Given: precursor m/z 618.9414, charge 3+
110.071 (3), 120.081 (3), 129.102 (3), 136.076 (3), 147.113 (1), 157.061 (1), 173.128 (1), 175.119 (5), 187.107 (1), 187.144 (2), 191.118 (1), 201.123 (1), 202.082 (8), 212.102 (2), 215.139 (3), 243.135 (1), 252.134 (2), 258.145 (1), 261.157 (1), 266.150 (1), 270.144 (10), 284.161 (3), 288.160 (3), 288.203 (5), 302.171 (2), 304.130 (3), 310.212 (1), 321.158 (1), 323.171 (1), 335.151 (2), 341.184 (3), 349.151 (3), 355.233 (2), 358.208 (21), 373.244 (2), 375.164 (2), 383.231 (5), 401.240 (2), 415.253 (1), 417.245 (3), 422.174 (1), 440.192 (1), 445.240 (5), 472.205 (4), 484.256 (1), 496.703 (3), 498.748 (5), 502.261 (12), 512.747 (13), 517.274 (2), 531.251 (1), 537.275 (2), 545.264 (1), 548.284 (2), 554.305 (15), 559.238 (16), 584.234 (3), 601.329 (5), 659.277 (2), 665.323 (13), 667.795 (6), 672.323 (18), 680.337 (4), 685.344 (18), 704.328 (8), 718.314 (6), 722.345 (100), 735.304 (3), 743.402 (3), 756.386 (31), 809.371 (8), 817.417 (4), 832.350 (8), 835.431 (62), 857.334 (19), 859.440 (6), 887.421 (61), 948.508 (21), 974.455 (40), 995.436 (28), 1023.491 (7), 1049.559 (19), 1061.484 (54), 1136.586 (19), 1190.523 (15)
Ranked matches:
  SNFATGSESSMAMHEIR, probability 99%
Calculated mass: 1853.8036 Da; Mass error: -0.7 ppm; Explained intensity: 35%; Bonds covered: 14 of 16; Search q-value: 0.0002
What each peak is: 110.071 (imm(H)); 120.081 (imm(F)); 175.119 (y_1); 202.082 (b_2); 288.203 (y_2); 321.158 (a_3); 349.151 (b_3); 417.245 (y_3); 531.251 (y_9++); 537.275 (y_4-NH3); 554.305 (y_4); 659.277 (y_12-NH3++); 667.795 (y_12++); 685.344 (y_5); 718.314 (y_13++); 756.386 (y_6); 887.421 (y_7); 974.455 (y_8); 1061.484 (y_9); 1190.523 (y_10)
Likely also present: VSTLIGYGSPNK/2 at m/z 618.34, with 147.113 (y_1); 187.107 (b_2); 261.157 (y_2); 358.208 (y_3); 401.240 (b_4); 445.240 (y_4); 502.261 (y_5); 665.323 (y_6); 722.345 (y_7); 835.431 (y_8); 948.508 (y_9); 1049.559 (y_10); 1136.586 (y_11)

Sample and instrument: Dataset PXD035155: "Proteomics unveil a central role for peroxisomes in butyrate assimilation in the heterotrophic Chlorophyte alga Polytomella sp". The sample analysed here came from Polytomella sp. SAG 198.80. The sample: strain: SAG 198.80; material: cells; medium: HAP medium with acetate (1 gC/L); time: exponential growth phase. Protease: trypsin. Analysis was carried out on Q Exactive HF.